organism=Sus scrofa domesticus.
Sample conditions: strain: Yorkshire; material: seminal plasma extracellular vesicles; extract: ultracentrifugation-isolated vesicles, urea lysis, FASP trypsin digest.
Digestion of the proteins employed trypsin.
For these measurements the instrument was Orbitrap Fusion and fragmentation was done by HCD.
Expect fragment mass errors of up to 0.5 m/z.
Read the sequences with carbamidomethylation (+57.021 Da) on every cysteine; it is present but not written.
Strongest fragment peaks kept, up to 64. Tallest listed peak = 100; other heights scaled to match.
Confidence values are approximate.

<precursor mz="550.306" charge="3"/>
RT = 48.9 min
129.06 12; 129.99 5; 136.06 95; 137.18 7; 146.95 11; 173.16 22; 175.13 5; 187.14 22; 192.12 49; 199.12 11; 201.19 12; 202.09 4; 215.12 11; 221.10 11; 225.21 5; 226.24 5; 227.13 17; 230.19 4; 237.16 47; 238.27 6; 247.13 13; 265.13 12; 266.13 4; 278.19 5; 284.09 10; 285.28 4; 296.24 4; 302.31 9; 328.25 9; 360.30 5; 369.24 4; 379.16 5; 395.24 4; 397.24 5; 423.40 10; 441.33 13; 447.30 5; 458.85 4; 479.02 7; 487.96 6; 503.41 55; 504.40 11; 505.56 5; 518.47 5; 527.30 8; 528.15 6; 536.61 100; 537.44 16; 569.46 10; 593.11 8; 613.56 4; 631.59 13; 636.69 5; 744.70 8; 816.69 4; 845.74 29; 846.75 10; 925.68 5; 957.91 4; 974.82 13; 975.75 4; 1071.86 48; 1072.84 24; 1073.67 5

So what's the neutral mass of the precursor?
Neutral mass: 1647.896 Da; formula: (m/z − 1.00728) × 3.

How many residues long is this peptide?
It has 14 residues.

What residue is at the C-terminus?
K, lysine.

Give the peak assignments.
536.61 is y9^2+; 136.06 is immonium Y; 503.41 is y4; 1071.86 is y9; 237.16 is a2; 845.74 is y7; 1072.84 is y9 M+1; 631.59 is y5; 974.82 is y8; 265.13 is b2; 504.40 is y4 M+1; 846.75 is y7 M+1; 423.40 is y7^2+; 744.70 is y6; 593.11 is y10^2+; 487.96 is y8^2+; 278.19 is y2; 636.69 is y11^2+; 360.30 is b3-H2O; 975.75 is y8 M+1

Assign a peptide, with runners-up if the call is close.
{"YTISIPETLKPQMK": "99%"}

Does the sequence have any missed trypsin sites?
None were missed.

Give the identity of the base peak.
The peak at m/z 536.61 belongs to y9^2+, i.e. the last 9 residues (PETLKPQMK), charge 2+.

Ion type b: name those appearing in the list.
b2.